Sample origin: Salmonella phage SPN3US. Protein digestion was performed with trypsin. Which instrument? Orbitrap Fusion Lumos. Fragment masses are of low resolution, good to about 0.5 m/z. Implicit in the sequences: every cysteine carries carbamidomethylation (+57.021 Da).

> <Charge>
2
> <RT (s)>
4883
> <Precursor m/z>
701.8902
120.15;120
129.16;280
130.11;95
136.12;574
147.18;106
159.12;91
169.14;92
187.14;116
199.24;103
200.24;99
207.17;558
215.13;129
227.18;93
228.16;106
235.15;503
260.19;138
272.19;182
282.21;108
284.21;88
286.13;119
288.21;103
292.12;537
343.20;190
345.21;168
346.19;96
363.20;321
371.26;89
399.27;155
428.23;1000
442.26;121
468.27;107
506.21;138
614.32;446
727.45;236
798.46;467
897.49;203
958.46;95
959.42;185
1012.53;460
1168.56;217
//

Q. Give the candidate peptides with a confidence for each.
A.
  YAGVDVAIWPAIK, confident, 99%

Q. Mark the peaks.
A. y4 428.23; a2 207.17; b3 292.12; b2 235.15; y7 798.46; y9 1012.53; y5 614.32; a4 363.20; y1-H2O 129.16; y6 727.45; y11 1168.56; y8 897.49; b5 506.21; y2 260.19; y1 147.18; immonium W 159.12